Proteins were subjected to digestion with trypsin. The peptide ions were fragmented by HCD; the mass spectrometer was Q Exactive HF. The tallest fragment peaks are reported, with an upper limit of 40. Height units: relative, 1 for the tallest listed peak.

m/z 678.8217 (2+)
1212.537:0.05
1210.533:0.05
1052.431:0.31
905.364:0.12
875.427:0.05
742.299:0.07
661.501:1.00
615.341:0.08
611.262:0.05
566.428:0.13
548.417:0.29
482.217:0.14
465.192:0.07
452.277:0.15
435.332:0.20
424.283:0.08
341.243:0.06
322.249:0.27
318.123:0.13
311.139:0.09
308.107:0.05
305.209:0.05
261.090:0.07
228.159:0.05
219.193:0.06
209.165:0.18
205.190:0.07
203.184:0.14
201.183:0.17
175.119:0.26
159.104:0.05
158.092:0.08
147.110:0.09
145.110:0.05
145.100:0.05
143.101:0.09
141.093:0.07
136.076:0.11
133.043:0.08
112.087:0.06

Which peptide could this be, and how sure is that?
[iTRAQ8plex]-FYMEFC[Carbamidomethyl]R
Est. probability: 99%

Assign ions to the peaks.
y1 (175.12) | y3 (482.22) | y4 (611.26) | y5 (742.30) | y6 (905.36) | b1 (452.28) | b2 (615.34) | b4 (875.43) | y1-NH3 (158.09) | y2-NH3 (318.12) | y3-NH3 (465.19) | a1 (424.28) | imm(R-NH3) (112.09) | imm(C(cam)) (133.04) | imm(Y) (136.08)

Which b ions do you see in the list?
b1, b2 and b4.

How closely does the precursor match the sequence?
m/z calculated: 678.8227. Resulting error: -1.5 ppm.